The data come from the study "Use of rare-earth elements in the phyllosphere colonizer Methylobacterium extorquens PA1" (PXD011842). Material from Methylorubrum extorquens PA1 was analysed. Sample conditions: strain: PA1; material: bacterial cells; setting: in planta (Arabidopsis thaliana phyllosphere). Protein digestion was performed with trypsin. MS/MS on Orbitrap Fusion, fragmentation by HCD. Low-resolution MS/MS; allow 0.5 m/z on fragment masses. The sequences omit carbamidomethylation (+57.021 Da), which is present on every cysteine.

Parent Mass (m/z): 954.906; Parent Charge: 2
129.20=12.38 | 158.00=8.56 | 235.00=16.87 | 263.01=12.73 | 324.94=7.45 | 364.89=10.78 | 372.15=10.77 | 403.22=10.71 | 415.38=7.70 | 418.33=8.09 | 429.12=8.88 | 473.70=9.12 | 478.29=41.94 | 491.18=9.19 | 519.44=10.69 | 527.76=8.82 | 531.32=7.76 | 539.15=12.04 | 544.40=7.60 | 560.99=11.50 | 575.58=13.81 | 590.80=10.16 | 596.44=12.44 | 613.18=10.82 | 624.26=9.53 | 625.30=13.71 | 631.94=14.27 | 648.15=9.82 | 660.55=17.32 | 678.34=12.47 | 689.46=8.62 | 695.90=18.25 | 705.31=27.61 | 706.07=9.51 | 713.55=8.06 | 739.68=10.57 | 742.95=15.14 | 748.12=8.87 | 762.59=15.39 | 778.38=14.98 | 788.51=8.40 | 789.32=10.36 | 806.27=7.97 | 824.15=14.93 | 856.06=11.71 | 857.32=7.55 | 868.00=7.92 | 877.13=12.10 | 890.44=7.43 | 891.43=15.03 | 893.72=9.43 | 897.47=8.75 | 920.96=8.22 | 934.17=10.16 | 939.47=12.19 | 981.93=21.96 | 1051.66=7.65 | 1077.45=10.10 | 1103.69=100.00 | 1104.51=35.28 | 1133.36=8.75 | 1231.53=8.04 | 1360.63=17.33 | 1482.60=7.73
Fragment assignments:
- 478.29: y4
- 705.31: y6 +QV
- 762.59: y7 +G
- 891.43: y8 +E
- 1103.69: y10 +PD
- 1231.53: y11 +Q
- 1360.63: y12 +E
- 824.15: y15(2+) +TGQ
- 263.01: b2 +MM
- 678.34: b6
- 806.27: b7 +Q
- 403.22: b4-H2O
- 531.32: b5-H2O
- 788.51: b7-H2O
- 789.32: b7-NH3
- 235.00: a2
- 778.38: a7
- 1104.51: y10 isotope
Best candidate: MMTGQEQPDEGQVSSER
Estimated confidence: very strong
Modifications: none
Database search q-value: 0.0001
Precursor neutral mass: 1907.797 Da